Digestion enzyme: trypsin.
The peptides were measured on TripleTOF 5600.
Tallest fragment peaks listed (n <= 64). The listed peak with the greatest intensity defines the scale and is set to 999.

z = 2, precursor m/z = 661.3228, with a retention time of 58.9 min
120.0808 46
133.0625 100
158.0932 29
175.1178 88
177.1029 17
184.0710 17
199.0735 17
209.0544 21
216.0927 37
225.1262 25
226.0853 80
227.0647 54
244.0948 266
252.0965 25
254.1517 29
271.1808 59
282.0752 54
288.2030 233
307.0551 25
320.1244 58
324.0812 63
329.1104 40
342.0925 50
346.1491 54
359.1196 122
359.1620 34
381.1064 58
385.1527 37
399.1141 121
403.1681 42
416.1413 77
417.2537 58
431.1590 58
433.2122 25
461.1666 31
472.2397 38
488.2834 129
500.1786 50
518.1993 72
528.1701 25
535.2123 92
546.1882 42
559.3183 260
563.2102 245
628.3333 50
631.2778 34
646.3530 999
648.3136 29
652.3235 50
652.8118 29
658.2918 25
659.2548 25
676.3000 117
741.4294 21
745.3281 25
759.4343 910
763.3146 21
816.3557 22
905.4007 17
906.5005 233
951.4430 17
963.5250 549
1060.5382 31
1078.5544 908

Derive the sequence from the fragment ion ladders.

Neutral precursor mass: 1320.631 Da, from m/z 661.3228 at charge 2+.

Reading the y ions from the C-terminus, with water plus a proton (19.018) as the start:
y1 175.1178: +156.1000 = R
y2 288.2030: +113.0852 = L/I
y4 488.2834: +200.0804 = maybe A + E; order not shown
y5 559.3183: +71.0349 = A
y6 646.3530: +87.0347 = S
y7 759.4343: +113.0813 = L/I
y8 906.5005: +147.0662 = F
y9 963.5250: +57.0245 = G
y10 1078.5544: +115.0294 = D
Step from the last y ion to MH+: 243.08 = maybe D + Q, or E + N, or G + W; order not shown

The b series goes from the N-terminus, and its starting value is a proton (1.007):
b2 244.0948: +243.0875 = maybe D + Q, or E + N, or G + W; order not shown
b3 359.1196: +115.0248 = D
b4 416.1413: +57.0217 = G
b5 563.2102: +147.0689 = F
b6 676.3000: +113.0898 = L/I
b 905.4007: +229.1007 = maybe Q + T; order not shown
The gap from the last b ion to the whole peptide (MH+, less water) is 398.23, which corresponds to residues not identified by this step

Between the cleavages of b 905.4007 and y 488.2834, by the precursor mass: 71.04 = A
Between the cleavages of b 905.4007 and y 288.2030, by the precursor mass: 129.04 = E

Reading, N- to C-terminus: [243.0875]DGFLSAAELR (unresolved stretches are given as masses). L = Leu or Ile.

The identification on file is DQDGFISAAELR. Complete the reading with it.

Gap 243.0875 -> DQ (243.086)
Calculated mass 1320.631 Da; observed 1320.631 Da.

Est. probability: 99%
Fragment annotation: 120.0808 F immonium | 158.0932 y1-NH3 | 175.1178 y1 | 226.0853 b2-H2O | 227.0647 b2-NH3 | 244.0948 b2 | 288.2030 y2 | 320.1244 DGF internal | 342.0925 b3-NH3 | 359.1196 b3 | 399.1141 b4-NH3 | 416.1413 b4 | 488.2834 y4 | 535.2123 a5 | 546.1882 b5-NH3 | 559.3183 y5 | 563.2102 b5 | 646.3530 y6 | 652.3235 p-H2O 2+ | 652.8118 p-NH3 2+ | 676.3000 b6 | 741.4294 y7-H2O | 759.4343 y7 | 816.3557 b8-H2O | 905.4007 b9 | 906.5005 y8 | 963.5250 y9 | 1060.5382 y10-H2O | 1078.5544 y10